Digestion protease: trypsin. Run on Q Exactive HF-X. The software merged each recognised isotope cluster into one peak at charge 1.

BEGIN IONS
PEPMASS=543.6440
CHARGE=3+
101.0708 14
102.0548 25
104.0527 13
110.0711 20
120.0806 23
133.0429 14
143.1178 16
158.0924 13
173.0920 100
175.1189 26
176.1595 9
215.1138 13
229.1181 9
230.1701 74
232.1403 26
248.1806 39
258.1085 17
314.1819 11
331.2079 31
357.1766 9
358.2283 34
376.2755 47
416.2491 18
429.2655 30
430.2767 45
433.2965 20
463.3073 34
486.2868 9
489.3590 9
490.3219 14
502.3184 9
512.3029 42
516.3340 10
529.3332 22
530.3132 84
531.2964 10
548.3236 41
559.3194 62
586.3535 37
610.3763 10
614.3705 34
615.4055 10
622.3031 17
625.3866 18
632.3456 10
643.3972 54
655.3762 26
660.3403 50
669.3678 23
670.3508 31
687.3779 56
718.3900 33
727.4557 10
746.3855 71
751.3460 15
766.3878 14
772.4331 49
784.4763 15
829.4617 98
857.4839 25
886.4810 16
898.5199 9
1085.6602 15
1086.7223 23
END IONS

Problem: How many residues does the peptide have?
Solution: Residues: 13.

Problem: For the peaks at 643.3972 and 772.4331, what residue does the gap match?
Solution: A difference of 129.0359 is observed; it matches glutamate (E), residue mass 129.0426.

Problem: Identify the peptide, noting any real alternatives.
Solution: [+229.1629]-QATLEGLQEVVGR
Probability: 0.99
Close rivals: none found

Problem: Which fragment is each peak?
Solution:
173.0920: int(AT)
829.4617: b(6)
530.3132: b(3)
230.1701: cleaved tag
559.3194: y(5)
687.3779: y(6)
643.3972: b(4)
772.4331: b(5)
430.2767: y(4)
512.3029: b(3)-H2O
358.2283: b(1)
331.2079: y(3)
670.3508: y(6)-NH3
429.2655: b(2)
232.1403: y(2)
175.1189: y(1)
857.4839: y(8)
102.0548: imm E
669.3678: y(6)-H2O
625.3866: b(4)-H2O
258.1085: int(QE)
101.0708: imm Q
158.0924: y(1)-NH3
215.1138: y(2)-NH3
314.1819: y(3)-NH3
615.4055: a(4)
357.1766: int(QEV)
502.3184: a(3)
229.1181: int(EV)